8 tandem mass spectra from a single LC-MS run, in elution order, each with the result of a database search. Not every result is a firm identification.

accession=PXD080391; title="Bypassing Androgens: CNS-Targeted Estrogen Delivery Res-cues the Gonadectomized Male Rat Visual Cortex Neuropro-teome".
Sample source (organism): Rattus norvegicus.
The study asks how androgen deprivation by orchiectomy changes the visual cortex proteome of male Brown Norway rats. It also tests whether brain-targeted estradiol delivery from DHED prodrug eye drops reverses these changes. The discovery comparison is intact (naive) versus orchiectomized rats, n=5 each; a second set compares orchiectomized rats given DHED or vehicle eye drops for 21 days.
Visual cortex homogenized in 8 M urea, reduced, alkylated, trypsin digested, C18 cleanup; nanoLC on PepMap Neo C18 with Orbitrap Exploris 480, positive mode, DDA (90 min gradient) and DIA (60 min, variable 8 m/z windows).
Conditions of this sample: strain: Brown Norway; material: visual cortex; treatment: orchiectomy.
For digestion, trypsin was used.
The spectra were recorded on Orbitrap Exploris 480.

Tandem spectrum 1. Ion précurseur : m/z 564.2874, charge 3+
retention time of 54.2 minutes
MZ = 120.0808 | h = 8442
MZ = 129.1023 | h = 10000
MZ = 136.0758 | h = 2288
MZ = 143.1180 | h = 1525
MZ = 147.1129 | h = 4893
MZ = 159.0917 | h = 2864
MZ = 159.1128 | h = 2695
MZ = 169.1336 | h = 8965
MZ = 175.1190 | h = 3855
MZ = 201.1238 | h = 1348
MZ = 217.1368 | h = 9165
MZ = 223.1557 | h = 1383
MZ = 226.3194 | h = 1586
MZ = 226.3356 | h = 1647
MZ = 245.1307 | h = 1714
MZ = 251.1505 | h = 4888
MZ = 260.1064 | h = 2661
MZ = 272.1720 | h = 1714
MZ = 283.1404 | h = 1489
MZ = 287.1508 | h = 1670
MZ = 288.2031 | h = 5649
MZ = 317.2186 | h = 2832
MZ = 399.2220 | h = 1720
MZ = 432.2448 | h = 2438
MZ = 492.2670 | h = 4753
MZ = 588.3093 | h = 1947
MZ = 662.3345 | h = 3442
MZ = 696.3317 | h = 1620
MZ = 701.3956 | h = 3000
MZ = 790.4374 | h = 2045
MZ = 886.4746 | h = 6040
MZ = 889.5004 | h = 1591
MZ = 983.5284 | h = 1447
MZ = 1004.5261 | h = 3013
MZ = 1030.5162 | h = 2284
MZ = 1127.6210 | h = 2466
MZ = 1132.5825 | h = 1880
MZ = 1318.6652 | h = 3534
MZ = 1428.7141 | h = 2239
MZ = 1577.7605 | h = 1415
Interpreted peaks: [(129.1023, "y1-18"), (217.1368, "a2"), (147.1129, "y1"), (1318.6652, "y11"), (662.3345, "y6"), (1004.5261, "y9"), (159.0917, "immonium W"), (317.2186, "y3"), (159.1128, "y3^2+"), (432.2448, "y4"), (1428.7141, "y12-18"), (790.4374, "y7"), (1132.5825, "y10"), (245.1307, "b2"), (889.5004, "y8"), (1577.7605, "y13")]
Best candidate: IMQWQDVKTEN(deam)GLK (0.99)
Modified residues: deamidation on N11; Calculated mass: 1689.8396 Da

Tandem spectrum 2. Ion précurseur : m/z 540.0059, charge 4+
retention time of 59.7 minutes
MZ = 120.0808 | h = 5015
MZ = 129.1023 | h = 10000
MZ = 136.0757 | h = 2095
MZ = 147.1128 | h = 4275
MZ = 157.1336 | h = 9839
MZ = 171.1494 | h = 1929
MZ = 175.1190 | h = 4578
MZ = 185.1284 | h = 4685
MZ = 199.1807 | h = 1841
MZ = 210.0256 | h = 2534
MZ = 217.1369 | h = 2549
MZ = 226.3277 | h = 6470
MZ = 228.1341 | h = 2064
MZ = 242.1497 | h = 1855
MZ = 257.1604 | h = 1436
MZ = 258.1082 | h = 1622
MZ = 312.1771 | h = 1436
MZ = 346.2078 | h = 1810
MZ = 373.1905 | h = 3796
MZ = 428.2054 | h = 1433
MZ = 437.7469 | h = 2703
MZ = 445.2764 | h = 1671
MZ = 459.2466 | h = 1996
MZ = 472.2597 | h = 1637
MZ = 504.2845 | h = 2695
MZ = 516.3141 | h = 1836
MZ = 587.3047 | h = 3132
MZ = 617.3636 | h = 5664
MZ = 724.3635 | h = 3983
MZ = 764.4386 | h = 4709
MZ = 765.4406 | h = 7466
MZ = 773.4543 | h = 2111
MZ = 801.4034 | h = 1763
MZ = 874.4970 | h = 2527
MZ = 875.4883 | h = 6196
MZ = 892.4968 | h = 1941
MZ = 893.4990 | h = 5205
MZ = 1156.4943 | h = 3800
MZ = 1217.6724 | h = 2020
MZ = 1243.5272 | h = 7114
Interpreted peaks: [(1243.5272, "y10"), (120.0808, "immonium F"), (175.1190, "y1"), (724.3635, "y5"), (1156.4943, "y9"), (373.1905, "b3"), (587.3047, "y4"), (217.1369, "a2"), (459.2466, "y3"), (472.2597, "b4"), (312.1771, "y2"), (428.2054, "y6^2+")]
Best candidate: MLQVAQELSGEDMHQFHR selected as M+1 (0.99)
Modified residues: none; Calculated mass: 2154.9939 Da

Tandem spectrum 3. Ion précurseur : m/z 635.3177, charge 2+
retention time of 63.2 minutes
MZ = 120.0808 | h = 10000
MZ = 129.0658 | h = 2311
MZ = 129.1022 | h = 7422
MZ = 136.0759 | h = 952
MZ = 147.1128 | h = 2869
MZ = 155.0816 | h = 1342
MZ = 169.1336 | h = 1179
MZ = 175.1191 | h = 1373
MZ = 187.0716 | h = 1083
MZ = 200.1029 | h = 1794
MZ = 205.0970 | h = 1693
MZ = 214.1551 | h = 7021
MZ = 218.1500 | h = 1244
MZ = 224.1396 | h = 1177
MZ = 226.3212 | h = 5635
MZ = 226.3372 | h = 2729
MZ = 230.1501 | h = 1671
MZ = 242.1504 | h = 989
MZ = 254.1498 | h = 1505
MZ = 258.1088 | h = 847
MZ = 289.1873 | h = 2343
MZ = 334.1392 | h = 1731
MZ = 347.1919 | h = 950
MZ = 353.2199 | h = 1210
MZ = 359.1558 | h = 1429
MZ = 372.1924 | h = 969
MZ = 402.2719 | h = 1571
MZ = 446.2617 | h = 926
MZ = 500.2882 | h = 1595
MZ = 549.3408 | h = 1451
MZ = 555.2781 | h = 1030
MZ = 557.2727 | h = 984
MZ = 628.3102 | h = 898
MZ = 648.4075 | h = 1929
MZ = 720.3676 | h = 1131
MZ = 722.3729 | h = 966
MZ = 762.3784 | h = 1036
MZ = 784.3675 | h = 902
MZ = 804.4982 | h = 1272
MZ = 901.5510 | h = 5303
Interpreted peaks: [(129.1022, "y1-18"), (147.1128, "y1"), (129.0658, "b2"), (500.2882, "y5-18"), (359.1558, "b4"), (258.1088, "b3")]
Best candidate: AGETPAHSSAGRK selected as M+1 (0.40)

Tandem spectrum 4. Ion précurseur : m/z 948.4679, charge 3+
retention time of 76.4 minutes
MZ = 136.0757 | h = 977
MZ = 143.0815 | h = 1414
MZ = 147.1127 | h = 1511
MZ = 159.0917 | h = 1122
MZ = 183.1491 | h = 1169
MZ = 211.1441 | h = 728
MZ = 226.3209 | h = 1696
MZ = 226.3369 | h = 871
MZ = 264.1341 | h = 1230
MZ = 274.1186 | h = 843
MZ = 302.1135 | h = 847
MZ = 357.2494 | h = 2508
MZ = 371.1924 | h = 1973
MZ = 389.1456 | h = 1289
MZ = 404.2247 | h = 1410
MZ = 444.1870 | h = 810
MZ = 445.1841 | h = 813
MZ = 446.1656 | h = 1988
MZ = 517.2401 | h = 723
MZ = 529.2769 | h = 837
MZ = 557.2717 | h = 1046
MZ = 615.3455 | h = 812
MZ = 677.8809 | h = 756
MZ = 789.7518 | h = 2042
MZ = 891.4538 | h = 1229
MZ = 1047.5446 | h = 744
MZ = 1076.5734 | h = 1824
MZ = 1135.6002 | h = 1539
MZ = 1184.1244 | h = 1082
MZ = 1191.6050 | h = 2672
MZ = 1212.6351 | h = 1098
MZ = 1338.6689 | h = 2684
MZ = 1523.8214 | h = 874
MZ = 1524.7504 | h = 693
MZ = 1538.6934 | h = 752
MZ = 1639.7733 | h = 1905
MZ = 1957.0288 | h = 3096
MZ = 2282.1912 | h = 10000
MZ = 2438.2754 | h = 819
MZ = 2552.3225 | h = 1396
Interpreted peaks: [(357.2494, "y3"), (147.1127, "y1"), (136.0757, "immonium Y"), (1524.7504, "y13")]
Best candidate: DIHDLN(deam)TVIPVTELC(cam)SAEYLDSPLK (0.20) or GQYISPFHDVPIYADKMTNAFSTLK (0.15)

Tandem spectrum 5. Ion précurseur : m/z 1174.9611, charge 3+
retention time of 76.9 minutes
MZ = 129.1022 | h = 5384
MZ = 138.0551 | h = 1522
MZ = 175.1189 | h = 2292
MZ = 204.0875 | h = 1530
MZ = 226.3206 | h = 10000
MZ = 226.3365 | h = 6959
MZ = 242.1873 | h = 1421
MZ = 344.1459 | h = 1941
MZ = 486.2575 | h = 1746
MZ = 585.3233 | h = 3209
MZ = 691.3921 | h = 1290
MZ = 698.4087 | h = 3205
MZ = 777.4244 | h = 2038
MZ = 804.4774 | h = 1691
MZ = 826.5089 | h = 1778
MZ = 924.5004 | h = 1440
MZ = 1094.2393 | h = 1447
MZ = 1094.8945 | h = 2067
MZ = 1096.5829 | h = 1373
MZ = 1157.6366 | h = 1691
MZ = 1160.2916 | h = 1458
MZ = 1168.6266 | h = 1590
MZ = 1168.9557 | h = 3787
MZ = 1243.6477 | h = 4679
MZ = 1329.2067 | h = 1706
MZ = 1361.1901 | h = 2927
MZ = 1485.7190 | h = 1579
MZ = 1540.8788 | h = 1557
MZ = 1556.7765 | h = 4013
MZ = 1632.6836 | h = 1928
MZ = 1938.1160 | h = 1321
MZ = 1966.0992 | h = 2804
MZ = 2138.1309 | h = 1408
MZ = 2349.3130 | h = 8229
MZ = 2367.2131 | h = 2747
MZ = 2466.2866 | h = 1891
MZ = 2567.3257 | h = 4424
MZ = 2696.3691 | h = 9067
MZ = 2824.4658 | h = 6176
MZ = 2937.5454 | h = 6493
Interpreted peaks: [(2696.3691, "y25"), (2937.5454, "y27"), (2824.4658, "y26"), (1243.6477, "y11"), (2567.3257, "y24"), (1556.7765, "y14"), (1168.9557, "parent-17^3+"), (585.3233, "b5"), (698.4087, "b6"), (1966.0992, "b18"), (2367.2131, "y22"), (175.1189, "y1"), (777.4244, "y7"), (344.1459, "internal DEV"), (2466.2866, "y23"), (826.5089, "b7"), (486.2575, "b4"), (1168.6266, "parent-18^3+"), (1540.8788, "b13"), (1094.2393, "y30^3+"), (924.5004, "y8"), (242.1873, "b2"), (2138.1309, "y20"), (1096.5829, "y10"), (1938.1160, "a18")]
Best candidate: LKDEVLKETVTQRPGATVPTDFATFPSSAFLR selected as M+1 (0.99)
Modified residues: none; Calculated mass: 3520.8566 Da

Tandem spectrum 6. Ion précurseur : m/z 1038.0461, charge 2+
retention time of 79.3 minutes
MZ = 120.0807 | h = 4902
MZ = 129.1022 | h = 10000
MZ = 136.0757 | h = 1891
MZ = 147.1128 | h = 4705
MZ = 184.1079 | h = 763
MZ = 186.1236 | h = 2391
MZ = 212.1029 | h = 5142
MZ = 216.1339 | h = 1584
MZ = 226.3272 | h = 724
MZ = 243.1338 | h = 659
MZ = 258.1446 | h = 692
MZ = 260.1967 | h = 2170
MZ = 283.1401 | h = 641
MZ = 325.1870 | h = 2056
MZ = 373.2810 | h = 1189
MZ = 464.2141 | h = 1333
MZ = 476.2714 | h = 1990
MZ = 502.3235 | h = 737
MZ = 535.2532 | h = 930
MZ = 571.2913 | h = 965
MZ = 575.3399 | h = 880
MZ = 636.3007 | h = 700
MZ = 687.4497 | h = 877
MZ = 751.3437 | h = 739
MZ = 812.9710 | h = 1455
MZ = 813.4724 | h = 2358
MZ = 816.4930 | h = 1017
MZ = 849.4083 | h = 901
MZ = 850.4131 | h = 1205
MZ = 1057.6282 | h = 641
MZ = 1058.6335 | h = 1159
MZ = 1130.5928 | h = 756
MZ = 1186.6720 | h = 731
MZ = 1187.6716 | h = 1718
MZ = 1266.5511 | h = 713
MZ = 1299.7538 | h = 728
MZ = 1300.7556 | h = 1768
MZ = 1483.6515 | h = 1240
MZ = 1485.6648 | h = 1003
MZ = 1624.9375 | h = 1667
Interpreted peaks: [(129.1022, "y1-18"), (147.1128, "y1"), (476.2714, "y4"), (571.2913, "b5-18"), (575.3399, "y5"), (258.1446, "y2-18")]
Best candidate: EMSKLNQNLNDVLVSLEK selected as M+1 (0.60)

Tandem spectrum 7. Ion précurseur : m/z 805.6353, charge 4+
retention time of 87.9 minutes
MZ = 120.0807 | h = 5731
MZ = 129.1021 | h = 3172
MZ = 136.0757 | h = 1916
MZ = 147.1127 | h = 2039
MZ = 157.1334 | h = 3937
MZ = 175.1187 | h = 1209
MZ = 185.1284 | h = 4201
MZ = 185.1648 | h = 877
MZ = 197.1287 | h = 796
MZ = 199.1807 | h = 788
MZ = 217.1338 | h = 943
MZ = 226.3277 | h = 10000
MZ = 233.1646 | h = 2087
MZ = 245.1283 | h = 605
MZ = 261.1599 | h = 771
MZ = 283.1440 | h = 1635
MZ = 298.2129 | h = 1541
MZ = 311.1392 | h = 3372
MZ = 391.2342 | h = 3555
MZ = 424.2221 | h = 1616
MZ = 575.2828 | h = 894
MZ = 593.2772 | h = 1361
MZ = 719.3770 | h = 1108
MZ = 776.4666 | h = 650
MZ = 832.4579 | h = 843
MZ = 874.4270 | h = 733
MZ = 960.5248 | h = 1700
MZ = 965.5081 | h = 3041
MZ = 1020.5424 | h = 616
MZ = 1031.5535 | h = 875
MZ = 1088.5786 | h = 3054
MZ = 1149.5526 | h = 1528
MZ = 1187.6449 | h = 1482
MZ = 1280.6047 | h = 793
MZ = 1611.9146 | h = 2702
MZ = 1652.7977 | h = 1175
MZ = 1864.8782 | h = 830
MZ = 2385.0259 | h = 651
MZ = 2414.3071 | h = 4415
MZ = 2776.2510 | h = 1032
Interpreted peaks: [(120.0807, "immonium F"), (185.1284, "b2"), (157.1334, "a2"), (391.2342, "y3"), (129.1021, "y1-18"), (965.5081, "y8"), (147.1127, "y1"), (298.2129, "b3"), (1652.7977, "y14"), (575.2828, "y5-18"), (1864.8782, "y16"), (1280.6047, "y11")]
Best candidate: ALLFSN(deam)NSQELHPDPFQAEDPFKSDPFK (0.30) or ALLFSNN(deam)SQELHPDPFQAEDPFKSDPFK (0.30) or ALLFSNNSQ(deam)ELHPDPFQAEDPFKSDPFK (0.15) or ALLFSNNSQELHPDPFQAEDPFKSDPFK selected as M+1 (0.05)

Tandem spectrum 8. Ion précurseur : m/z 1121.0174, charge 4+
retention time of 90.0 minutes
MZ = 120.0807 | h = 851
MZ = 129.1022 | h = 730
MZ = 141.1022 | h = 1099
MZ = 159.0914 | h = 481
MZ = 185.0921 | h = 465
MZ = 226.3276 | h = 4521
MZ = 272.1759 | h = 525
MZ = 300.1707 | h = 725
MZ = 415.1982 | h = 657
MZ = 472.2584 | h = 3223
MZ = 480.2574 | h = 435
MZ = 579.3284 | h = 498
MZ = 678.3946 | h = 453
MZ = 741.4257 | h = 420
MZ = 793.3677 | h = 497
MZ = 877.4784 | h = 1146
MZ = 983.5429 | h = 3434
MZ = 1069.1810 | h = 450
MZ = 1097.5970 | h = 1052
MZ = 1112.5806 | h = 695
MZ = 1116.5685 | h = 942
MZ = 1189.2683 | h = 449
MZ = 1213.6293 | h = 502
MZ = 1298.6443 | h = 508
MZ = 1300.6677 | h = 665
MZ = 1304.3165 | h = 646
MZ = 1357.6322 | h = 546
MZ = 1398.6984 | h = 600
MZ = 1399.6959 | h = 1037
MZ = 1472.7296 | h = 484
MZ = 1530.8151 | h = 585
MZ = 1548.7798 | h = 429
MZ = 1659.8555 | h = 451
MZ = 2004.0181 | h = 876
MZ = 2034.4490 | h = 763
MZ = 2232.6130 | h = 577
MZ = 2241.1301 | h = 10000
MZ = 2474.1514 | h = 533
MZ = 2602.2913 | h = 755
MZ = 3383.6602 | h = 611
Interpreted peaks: [(983.5429, "y9"), (2004.0181, "y19"), (120.0807, "immonium F"), (300.1707, "b2"), (1112.5806, "y10"), (1300.6677, "y12"), (415.1982, "b3"), (1398.6984, "y27^2+"), (272.1759, "a2"), (1213.6293, "y11"), (579.3284, "y5"), (159.0914, "immonium W"), (678.3946, "y6"), (480.2574, "y4"), (1548.7798, "y14")]
Best candidate: IWDPSSSGSSC(cam)LC(cam)TFPMAGEHGIPTSVAFTSTEPAHVVASFR (0.90)
Modified residues: carbamidomethylation on C11 and carbamidomethylation on C13; Calculated mass: 4480.0562 Da